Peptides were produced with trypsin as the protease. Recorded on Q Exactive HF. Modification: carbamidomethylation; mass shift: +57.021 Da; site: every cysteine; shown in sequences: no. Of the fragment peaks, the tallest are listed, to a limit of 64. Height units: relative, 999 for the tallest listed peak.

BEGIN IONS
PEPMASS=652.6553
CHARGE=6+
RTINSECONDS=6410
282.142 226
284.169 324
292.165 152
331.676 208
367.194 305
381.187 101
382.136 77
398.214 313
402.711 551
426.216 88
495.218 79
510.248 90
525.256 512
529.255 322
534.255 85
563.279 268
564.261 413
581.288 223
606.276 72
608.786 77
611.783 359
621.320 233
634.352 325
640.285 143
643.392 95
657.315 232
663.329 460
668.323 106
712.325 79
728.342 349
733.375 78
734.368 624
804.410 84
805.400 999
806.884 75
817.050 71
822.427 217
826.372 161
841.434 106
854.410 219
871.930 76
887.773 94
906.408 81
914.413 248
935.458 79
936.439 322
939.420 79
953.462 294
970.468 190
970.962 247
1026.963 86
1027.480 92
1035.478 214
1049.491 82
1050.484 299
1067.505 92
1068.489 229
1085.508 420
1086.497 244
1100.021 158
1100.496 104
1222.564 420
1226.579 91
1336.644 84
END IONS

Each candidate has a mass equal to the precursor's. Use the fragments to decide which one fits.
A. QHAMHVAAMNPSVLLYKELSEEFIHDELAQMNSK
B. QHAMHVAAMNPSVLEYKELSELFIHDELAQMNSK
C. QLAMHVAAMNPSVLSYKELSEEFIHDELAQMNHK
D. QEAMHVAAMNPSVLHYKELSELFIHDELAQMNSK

C fits best.

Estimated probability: 0.99
Interpreted peaks:
805.400: b(8)-17
734.368: b(7)-17
402.711: b(8)-18^2
525.256: b(10)-18^2
663.329: b(6)-17
1222.564: y(10)
1085.508: y(9)
564.261: b(5)-17
611.783: y(10)^2
728.342: y(6)
284.169: y(2)
529.255: y(4)
936.439: b(9)-17
398.214: y(3)
367.194: b(7)-18^2
1050.484: b(10)-17
953.462: b(9)
563.279: b(5)-18
914.413: y(15)^2
970.962: y(16)^2
657.315: y(5)
1068.489: y(9)-17
282.142: b(5)-18^2
581.288: b(5)
854.410: y(21)^3
822.427: b(8)
1035.478: y(17)^2
331.676: b(6)-18^2
970.468: y(8)
292.165: int(YK)
640.285: y(5)-17
668.323: y(11)^2
841.434: y(7)
381.187: y(3)-17
1067.505: b(10)
426.216: b(4)-18
1026.963: y(17)-17^2
534.255: b(10)^2
804.410: b(8)-18
1336.644: b(24)-17^2
1049.491: b(10)-18
495.218: int(IHDE)
935.458: b(9)-18
733.375: b(7)-18
382.136: int(HDE)